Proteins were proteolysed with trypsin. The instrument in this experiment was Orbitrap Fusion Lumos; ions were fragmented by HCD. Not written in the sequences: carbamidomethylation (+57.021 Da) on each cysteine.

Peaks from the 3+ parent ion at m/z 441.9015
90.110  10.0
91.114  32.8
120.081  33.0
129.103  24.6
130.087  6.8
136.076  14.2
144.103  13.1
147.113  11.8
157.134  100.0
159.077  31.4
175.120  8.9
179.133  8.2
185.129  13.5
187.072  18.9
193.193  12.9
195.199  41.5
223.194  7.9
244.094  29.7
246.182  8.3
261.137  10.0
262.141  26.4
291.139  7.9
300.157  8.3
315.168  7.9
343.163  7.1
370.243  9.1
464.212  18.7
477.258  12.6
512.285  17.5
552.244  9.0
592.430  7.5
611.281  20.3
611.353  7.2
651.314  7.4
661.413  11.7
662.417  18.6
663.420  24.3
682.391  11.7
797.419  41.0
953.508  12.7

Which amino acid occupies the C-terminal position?
E = glutamate.

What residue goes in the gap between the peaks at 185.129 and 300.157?
Measured gap 115.028 versus residue mass 115.027: a match to aspartate (D).

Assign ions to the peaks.
512.285 is y4; 611.353 is y5; 682.391 is y6; 797.419 is y7; 953.508 is y9; 477.258 is y9^2+; 185.129 is b2; 300.157 is b3; 157.134 is a2; 244.094 is DAG internal; 343.163 is DAGV internal

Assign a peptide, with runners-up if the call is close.
AIDAGVDAVHKVE (prob. 0.99)

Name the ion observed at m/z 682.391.
Identity of m/z 682.391: y6 - the last 6 residues (AVHKVE), charge 1+.